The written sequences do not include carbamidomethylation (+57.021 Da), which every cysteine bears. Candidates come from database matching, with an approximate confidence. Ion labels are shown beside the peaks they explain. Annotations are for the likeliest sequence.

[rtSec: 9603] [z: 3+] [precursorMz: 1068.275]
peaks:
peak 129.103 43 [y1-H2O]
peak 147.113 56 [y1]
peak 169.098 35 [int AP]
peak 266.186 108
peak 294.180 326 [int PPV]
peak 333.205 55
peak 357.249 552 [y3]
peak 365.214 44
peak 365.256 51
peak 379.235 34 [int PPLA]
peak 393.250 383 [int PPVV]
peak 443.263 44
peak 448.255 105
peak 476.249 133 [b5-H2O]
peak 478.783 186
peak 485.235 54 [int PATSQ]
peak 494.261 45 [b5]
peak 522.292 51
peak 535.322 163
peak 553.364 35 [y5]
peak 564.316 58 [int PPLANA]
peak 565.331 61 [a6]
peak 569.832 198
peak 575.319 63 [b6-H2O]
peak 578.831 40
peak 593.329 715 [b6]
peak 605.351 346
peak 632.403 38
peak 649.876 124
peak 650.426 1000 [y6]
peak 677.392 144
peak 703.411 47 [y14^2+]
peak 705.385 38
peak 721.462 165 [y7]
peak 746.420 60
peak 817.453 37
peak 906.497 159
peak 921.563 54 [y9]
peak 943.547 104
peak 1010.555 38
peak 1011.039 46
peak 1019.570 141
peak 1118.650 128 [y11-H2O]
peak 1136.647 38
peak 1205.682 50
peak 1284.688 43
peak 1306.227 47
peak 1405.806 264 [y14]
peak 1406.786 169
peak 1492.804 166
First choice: EAPPVVPPLANAISAALVSPATSQSIAPPVPLK 90%
Modifications: none
Cleavages seen: 9 of 32
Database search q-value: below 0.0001
Protein match: Mitotic checkpoint serine/threonine-protein kinase BUB1 (BUB1, O43683)
Organism: Homo sapiens

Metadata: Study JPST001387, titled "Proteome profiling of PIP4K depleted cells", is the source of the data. The analysed material came from Homo sapiens. Enzyme: trypsin. The instrument in this experiment was Q Exactive.